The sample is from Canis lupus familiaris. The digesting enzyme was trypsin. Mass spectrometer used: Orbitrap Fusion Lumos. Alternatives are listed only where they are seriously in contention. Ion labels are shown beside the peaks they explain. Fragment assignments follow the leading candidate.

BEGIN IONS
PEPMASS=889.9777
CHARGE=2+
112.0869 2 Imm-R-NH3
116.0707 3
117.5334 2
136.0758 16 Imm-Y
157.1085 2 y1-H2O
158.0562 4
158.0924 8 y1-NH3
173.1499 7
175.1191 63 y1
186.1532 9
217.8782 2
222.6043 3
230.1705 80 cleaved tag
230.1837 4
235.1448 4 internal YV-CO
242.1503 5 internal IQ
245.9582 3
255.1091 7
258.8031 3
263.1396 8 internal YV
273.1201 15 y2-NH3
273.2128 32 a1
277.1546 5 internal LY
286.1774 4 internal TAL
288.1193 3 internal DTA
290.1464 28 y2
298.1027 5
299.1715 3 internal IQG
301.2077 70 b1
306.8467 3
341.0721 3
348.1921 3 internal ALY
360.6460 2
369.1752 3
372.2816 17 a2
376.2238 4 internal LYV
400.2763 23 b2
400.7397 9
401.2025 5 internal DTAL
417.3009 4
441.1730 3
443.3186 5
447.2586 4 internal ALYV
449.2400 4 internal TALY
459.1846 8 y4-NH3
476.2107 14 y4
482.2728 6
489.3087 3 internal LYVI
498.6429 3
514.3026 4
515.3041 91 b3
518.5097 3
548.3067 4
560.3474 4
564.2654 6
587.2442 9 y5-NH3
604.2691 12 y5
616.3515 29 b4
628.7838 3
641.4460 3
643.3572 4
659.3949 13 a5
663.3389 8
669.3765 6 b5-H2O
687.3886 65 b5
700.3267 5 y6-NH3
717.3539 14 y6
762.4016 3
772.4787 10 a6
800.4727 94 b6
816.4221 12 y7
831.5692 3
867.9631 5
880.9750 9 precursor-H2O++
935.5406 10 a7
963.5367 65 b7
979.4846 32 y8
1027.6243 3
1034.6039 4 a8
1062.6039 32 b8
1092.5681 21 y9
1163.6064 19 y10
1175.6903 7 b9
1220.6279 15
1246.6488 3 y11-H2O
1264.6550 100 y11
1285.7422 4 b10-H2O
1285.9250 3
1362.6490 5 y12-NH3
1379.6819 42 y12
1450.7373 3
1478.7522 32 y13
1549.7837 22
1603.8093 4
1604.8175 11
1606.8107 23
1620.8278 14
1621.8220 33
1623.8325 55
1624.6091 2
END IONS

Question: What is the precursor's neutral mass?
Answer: 1777.941 Da, calculated as (m/z − 1.00728) × 2.

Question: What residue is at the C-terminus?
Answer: Arginine (R).

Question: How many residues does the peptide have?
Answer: 14 residues long.

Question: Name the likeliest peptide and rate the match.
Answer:
1. (+229.16)-AVDTALYVIQGEDR	0.99